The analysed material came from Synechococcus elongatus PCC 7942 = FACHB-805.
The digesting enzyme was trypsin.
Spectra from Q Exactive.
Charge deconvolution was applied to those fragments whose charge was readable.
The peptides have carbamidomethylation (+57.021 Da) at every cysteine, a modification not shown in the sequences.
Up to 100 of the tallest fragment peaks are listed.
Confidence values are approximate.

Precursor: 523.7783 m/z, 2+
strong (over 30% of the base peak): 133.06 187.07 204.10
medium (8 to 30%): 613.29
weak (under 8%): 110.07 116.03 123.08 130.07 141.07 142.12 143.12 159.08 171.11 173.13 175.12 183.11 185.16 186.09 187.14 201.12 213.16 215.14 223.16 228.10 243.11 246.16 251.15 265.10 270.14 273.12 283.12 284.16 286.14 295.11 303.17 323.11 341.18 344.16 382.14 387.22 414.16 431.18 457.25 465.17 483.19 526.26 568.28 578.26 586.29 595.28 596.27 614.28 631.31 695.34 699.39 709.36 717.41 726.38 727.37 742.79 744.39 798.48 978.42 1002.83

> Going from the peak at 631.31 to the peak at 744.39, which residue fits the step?
The step is 113.08; leucine or isoleucine (L/I) has residue mass 113.08 and matches it.

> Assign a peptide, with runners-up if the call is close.
ITGNASSIVAN 99%

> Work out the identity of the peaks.
- y1, 133.06
- y2, 204.10
- y2-NH3, 187.07
- b7-H2O, 613.29
- int VA, 171.11
- int TGNA, 344.16
- b2, 215.14
- int TGN, 273.12
- y1-NH3, 116.03
- b8-NH3, 727.37
- a2, 187.14
- b8, 744.39
- int VA-CO, 143.12
- b7-NH3, 614.28
- b7, 631.31
- y2-H2O, 186.09
- b6-H2O, 526.26
- int TG, 159.08
- int SI, 201.12
- b8-H2O, 726.38
- y3-NH3, 286.14
- int SI-H2O, 183.11
- int GNA, 243.11
- int IV, 213.16
- int IV-CO, 185.16
- y3, 303.17
- int SSIV, 387.22
- int SI-CO, 173.13
- int TG-H2O, 141.07

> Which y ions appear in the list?
y1, y2 and y3.

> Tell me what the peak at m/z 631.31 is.
m/z 631.31 is identified as b7, representing the first 7 residues (ITGNASS), charge 1+.